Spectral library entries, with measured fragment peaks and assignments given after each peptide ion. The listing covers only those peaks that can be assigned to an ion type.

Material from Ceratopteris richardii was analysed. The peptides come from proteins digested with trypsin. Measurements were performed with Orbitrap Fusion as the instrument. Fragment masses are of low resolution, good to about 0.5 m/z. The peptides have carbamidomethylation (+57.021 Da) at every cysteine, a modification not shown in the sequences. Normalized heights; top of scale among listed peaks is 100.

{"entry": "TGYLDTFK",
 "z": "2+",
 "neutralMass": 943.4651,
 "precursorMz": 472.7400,
 "mz_array": [277.05,322.02,463.87,510.08,550.05,623.17,624.18,651.23,786.23,787.15,843.15],
 "intensity_array": [13.99,14.16,100.00,13.75,14.38,48.78,13.18,17.14,44.80,27.95,11.21],
 "ion": ["y2-17","b3","precursor-18^2","y4","b5","y5","y5+i","b6","y6","y6+i","y7"]}
Estimated probability: 99%